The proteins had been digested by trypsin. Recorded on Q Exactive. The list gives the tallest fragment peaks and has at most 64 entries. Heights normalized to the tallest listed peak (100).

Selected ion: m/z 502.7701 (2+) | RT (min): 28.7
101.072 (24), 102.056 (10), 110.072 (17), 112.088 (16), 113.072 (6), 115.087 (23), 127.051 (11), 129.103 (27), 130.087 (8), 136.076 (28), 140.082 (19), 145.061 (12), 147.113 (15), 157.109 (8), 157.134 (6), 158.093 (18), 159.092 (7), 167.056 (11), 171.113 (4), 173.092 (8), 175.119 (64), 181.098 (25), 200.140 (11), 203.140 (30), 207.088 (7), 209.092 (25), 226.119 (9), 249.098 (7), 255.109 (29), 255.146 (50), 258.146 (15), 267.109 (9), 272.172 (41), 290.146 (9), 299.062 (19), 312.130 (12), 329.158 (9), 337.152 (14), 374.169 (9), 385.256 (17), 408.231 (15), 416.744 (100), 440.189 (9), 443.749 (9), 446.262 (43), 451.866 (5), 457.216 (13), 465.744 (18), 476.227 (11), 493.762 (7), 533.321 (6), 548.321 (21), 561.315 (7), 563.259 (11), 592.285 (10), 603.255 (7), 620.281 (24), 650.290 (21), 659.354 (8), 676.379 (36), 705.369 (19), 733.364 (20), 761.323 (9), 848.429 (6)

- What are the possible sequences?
  1) [Carbamidomethyl]-DRQYLPR	0.90

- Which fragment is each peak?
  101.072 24 Imm-Q
102.056 10 unassigned
110.072 17 unassigned
112.088 16 Imm-R-NH3
113.072 6 unassigned
115.087 23 unassigned
127.051 11 unassigned
129.103 27 unassigned
130.087 8 unassigned
136.076 28 Imm-Y
140.082 19 unassigned
145.061 12 a1+
147.113 15 unassigned
157.109 8 y1-H2O+
157.134 6 unassigned
158.093 18 y1-NH3+
159.092 7 unassigned
167.056 11 unassigned
171.113 4 unassigned
173.092 8 unassigned
175.119 64 y1+
181.098 25 unassigned
200.140 11 unassigned
203.140 30 unassigned
207.088 7 unassigned
209.092 25 unassigned
226.119 9 unassigned
249.098 7 unassigned
255.109 29 unassigned
255.146 50 y2-NH3+
258.146 15 unassigned
267.109 9 unassigned
272.172 41 y2+
290.146 9 unassigned
299.062 19 unassigned
312.130 12 b2-NH3+
329.158 9 b2+
337.152 14 unassigned
374.169 9 unassigned
385.256 17 y3+
408.231 15 y6-NH3++
416.744 100 y6++
440.189 9 b3-NH3+
443.749 9 unassigned
446.262 43 unassigned
451.866 5 unassigned
457.216 13 b3+
465.744 18 unassigned
476.227 11 unassigned
493.762 7 precursor-H2O++
533.321 6 unassigned
548.321 21 y4+
561.315 7 int. RQYL
563.259 11 unassigned
592.285 10 a4+
603.255 7 b4-NH3+
620.281 24 b4+
650.290 21 unassigned
659.354 8 y5-NH3+
676.379 36 y5+
705.369 19 a5+
733.364 20 b5+
761.323 9 unassigned
848.429 6 unassigned

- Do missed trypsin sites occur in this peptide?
  1 found, after R2.